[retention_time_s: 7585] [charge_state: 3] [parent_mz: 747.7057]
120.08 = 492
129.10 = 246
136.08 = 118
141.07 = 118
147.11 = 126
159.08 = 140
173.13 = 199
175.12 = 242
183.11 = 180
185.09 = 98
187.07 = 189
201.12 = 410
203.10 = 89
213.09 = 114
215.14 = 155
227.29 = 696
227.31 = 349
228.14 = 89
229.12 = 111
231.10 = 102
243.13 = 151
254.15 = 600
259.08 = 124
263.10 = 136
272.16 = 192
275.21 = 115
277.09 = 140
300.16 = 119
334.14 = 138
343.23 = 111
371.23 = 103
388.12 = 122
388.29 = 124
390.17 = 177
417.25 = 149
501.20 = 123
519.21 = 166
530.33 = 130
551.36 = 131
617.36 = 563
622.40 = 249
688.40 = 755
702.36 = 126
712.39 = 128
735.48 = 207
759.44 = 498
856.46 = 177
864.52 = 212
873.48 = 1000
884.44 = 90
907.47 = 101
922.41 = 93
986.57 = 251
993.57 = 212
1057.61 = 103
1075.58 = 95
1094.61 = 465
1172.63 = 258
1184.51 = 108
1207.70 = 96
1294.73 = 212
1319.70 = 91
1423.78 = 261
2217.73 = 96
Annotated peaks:
- y1 +R, 175.12
- y3 +LE, 417.25
- y4 +L, 530.33
- y5 +S, 617.36
- y6 +A, 688.40
- y7 +A, 759.44
- y8 +N, 873.48
- y9 +L, 986.57
- y10 +A, 1057.61
- y11 +D, 1172.63
- y12 +F, 1319.70
- b2 +VT, 201.12
- b3 +A, 272.16
- b4 +V, 371.23
- b9, 922.41
- b11 +FD, 1184.51
- y8-NH3, 856.46
- b2-H2O, 183.11
- b3-H2O, 254.15
- a2, 173.13
- a4, 343.23
- internal AS-H2O, 141.07
- internal AS, 159.08
- internal TT-H2O, 185.09
- internal DA, 187.07
- internal TT, 203.10
- internal TE-H2O, 213.09
- internal LE-CO, 215.14
- internal LN, 228.14
- internal TE, 231.10
- internal LE, 243.13
- internal FD, 263.10
- internal DAL, 300.16
- internal AFD, 334.14
- Imm-F, 120.08
Potential peptides:
#1 VTAVTTEC[Methylthio]AFDALNAASLLER, 0.90
Modifications: methylthio (MMTS) blocking on C8; Chemical formula: C95H157N25O33S2; Calculated mass: 2240.0817 Da; Matched intensity: 61%; Precursor neutral mass: 2240.095 Da

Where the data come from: Organism of origin: Arabidopsis thaliana. Recorded for this sample: strain: Col-0; material: seedlings, 7-day-old; extract: streptavidin pull-down of biotinylated proteins, on-bead trypsin digest. Cleaved with trypsin. Spectra were recorded on Orbitrap Exploris 480 using HCD fragmentation.